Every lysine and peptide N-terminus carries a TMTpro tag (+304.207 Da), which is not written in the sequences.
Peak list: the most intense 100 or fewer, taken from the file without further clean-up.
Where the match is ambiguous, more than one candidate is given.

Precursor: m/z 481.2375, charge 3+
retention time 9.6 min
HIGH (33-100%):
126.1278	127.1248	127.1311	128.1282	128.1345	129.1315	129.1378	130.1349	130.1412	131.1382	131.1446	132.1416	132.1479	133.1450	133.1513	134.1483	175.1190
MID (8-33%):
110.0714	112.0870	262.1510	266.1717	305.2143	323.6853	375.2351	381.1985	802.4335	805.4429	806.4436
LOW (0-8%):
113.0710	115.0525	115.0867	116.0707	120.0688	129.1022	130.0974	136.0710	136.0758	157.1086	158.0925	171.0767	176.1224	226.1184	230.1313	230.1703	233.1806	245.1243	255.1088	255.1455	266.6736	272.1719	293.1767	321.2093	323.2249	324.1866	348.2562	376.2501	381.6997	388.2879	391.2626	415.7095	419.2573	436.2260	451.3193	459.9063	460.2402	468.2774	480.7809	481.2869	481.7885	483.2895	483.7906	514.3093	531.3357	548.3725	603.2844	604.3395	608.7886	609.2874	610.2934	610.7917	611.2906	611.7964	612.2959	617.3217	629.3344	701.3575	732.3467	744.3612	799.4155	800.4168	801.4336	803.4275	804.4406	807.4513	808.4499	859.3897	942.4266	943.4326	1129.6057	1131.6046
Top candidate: NM[+15.9949]DDDRLSR (99%)
Calculated monoisotopic mass: 1440.6952 Da; Explained intensity: 84%; Bonds covered: 7 of 8; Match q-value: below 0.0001; Protein: Eukaryotic translation initiation factor 3 subunit A (EIF3A, Q14152); Position in protein: 1142-1150; Taxon: Homo sapiens; Neutral mass: 1440.691 Da; Order not fixed by the main ion series: M2-D3
Fragment annotation: 112.0870 is imm. R-NH3, 126.1278 is tag reporter, 127.1248 is tag reporter, 127.1311 is tag reporter, 128.1282 is tag reporter, 128.1345 is tag reporter, 129.1315 is tag reporter, 129.1378 is tag reporter, 130.1349 is tag reporter, 130.1412 is tag reporter, 131.1382 is tag reporter, 131.1446 is tag reporter, 132.1416 is tag reporter, 132.1479 is tag reporter, 133.1450 is tag reporter, 133.1513 is tag reporter, 134.1483 is tag reporter, 157.1086 is y1-H2O, 158.0925 is y1-NH3, 175.1190 is y1, 176.1224 is y1 isotope, 245.1243 is y2-NH3, 262.1510 is y2, 266.1717 is y4 2+, 266.6736 is y4 2+ isotope, 305.2143 is tag ion, 323.6853 is y5 2+, 324.1866 is y5 2+ isotope, 375.2351 is y3, 381.1985 is y6 2+, 381.6997 is y6 2+ isotope, 391.2626 is a1, 419.2573 is b1, 459.9063 is precursor-CH4SO 3+, 460.2402 is precursor-CH4SO 3+ isotope, 514.3093 is y4-NH3, 531.3357 is y4, 617.3217 is b3-CH4SO, 629.3344 is y5-NH3, 732.3467 is b4-CH4SO, 744.3612 is y6-NH3, 859.3897 is y7-NH3

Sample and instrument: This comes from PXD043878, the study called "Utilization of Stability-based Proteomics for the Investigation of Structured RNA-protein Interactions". The material is from Homo sapiens. Sample details: strain: LNCaP; material: nuclear lysate. The sample was digested using trypsin. Spectra were acquired by HCD fragmentation; the instrument was Orbitrap Exploris 480.